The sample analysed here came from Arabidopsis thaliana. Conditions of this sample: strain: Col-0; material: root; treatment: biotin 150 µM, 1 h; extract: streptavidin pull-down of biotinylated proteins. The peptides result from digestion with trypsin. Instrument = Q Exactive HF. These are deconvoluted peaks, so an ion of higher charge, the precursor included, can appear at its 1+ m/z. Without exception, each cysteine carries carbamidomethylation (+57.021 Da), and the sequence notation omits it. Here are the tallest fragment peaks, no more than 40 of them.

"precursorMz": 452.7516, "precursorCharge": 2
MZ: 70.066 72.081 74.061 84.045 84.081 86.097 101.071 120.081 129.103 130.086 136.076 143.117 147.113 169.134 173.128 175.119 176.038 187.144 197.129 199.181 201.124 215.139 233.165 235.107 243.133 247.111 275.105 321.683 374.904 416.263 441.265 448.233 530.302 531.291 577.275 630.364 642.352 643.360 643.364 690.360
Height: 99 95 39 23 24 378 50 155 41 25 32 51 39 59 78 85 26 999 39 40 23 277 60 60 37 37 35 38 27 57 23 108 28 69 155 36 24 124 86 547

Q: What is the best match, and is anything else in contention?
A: TILELCR
Assignment confidence: 95%

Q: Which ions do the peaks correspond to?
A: a1 74.061, E-H2O immonium 84.045, L/I immonium 86.097, y1 175.119, a2 187.144, b2-H2O 197.129, b2 215.139, LE internal 243.133, y3 448.233, y4 577.275, y5 690.360

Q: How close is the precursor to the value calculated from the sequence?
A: The calculated value is m/z 452.7497, and the resulting error is +4.3 ppm.